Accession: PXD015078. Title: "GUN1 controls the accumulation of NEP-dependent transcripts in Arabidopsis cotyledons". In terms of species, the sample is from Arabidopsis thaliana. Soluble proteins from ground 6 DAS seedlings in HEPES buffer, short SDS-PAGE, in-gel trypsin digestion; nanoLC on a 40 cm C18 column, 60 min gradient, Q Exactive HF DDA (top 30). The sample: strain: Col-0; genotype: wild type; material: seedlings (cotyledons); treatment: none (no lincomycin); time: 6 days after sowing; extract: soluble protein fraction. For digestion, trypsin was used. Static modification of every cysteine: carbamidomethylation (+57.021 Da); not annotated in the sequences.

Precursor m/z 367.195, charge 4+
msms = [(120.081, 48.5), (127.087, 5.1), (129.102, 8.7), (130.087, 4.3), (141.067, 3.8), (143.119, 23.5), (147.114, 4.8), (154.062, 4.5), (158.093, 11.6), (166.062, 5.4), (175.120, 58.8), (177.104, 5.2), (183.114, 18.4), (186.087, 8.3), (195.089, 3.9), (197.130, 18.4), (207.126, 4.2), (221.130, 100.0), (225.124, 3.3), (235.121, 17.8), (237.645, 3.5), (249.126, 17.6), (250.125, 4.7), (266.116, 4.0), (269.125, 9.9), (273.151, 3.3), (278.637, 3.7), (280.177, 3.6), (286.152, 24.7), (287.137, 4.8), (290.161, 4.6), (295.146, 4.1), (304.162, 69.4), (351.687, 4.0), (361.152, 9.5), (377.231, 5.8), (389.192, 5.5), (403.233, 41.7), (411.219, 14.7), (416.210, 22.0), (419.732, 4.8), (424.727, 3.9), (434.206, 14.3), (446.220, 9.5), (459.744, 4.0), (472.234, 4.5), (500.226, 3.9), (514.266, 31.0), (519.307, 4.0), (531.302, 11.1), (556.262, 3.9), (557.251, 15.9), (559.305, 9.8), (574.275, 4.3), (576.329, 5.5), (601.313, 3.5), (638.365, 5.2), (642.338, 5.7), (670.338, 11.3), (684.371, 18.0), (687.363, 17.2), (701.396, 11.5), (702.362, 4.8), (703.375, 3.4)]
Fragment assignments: 175.120 y1, 304.162 y2, 403.233 y3, 701.396 y6, 419.732 y7++, 273.151 y10++++, 249.126 b2, 434.206 b4, 158.093 y1-NH3, 286.152 y2-H2O, 287.137 y2-NH3, 514.266 y4-NH3, 684.371 y6-NH3, 411.219 y7-NH3++, 459.744 y8-NH3++, 221.130 a2, 186.087 int(QG), 195.089 int(HG), 207.126 int(PH-CO), 235.121 int(PH), 120.081 immonium F
Proposed sequence: TFQGPPHGIQVER (99%)
PTMs: none; Calculated mass: 1464.7474 Da; Bond coverage: 8 of 12; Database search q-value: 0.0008; Measured neutral mass: 1464.751 Da; Residues the ladder does not order: T1-F2, G8-Q10